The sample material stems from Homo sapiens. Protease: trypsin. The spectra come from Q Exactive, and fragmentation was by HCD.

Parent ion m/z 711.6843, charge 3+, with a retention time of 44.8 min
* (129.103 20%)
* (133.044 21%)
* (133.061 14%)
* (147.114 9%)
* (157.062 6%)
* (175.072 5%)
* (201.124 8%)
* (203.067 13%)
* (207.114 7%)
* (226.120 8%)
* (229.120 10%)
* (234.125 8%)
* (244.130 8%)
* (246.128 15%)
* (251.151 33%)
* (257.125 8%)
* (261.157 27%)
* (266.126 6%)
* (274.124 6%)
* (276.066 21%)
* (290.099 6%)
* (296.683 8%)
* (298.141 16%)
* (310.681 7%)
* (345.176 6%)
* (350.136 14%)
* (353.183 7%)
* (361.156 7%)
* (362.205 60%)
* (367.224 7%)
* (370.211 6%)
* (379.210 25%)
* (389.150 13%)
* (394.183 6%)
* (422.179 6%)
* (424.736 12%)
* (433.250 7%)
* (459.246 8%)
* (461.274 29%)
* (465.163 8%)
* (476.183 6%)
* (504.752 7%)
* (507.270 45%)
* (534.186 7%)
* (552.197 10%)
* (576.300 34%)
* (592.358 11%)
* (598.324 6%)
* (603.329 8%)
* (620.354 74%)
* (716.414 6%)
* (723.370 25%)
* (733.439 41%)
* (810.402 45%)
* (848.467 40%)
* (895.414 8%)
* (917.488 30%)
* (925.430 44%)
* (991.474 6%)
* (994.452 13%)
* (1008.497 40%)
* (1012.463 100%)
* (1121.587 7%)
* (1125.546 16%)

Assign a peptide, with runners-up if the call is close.
1) LHQQLLDC[Carbamidomethyl]LSDSFDVTNK (very strong, 99%)

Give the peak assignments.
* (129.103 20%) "y1-H2O"
* (133.044 21%) "imm. C(cam)"
* (133.061 14%) "?"
* (147.114 9%) "y1"
* (157.062 6%) "?"
* (175.072 5%) "int(SD-CO)"
* (201.124 8%) "int(LS)"
* (203.067 13%) "int(SD)"
* (207.114 7%) "?"
* (226.120 8%) "?"
* (229.120 10%) "int(LD)"
* (234.125 8%) "?"
* (244.130 8%) "y2-NH3"
* (246.128 15%) "int(C[Carbamidomethyl]L-CO)"
* (251.151 33%) "b2"
* (257.125 8%) "int(QQ)"
* (261.157 27%) "y2"
* (266.126 6%) "int(HQ)"
* (274.124 6%) "int(C[Carbamidomethyl]L)"
* (276.066 21%) "int(DC[Carbamidomethyl])"
* (290.099 6%) "int(SDS)"
* (296.683 8%) "?"
* (298.141 16%) "?"
* (310.681 7%) "b5^2"
* (345.176 6%) "y3-NH3"
* (350.136 14%) "int(DSF)"
* (353.183 7%) "y6-H2O^2"
* (361.156 7%) "int(C[Carbamidomethyl]LS)"
* (362.205 60%) "y3"
* (367.224 7%) "b6^2"
* (370.211 6%) "int(QQL)"
* (379.210 25%) "b3"
* (389.150 13%) "int(LDC[Carbamidomethyl])"
* (394.183 6%) "int(HQQ)"
* (422.179 6%) "?"
* (424.736 12%) "b7^2"
* (433.250 7%) "?"
* (459.246 8%) "?"
* (461.274 29%) "y4"
* (465.163 8%) "int(DSFD)"
* (476.183 6%) "int(DC[Carbamidomethyl]LS)"
* (504.752 7%) "b8^2"
* (507.270 45%) "b4"
* (534.186 7%) "?"
* (552.197 10%) "?"
* (576.300 34%) "y5"
* (592.358 11%) "a5"
* (598.324 6%) "?"
* (603.329 8%) "b5-NH3"
* (620.354 74%) "b5"
* (716.414 6%) "b6-NH3"
* (723.370 25%) "y6"
* (733.439 41%) "b6"
* (810.402 45%) "y7"
* (848.467 40%) "b7"
* (895.414 8%) "?"
* (917.488 30%) "?"
* (925.430 44%) "y8"
* (991.474 6%) "b8-NH3"
* (994.452 13%) "y9-H2O"
* (1008.497 40%) "b8"
* (1012.463 100%) "y9"
* (1121.587 7%) "b9"
* (1125.546 16%) "y10"

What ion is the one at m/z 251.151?
The peak at m/z 251.151 is the ion b2, which here means the first 2 residues (LH), charge 1+.

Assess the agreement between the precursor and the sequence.
Compared with the calculated m/z (711.6809), the error amounts to +4.8 ppm.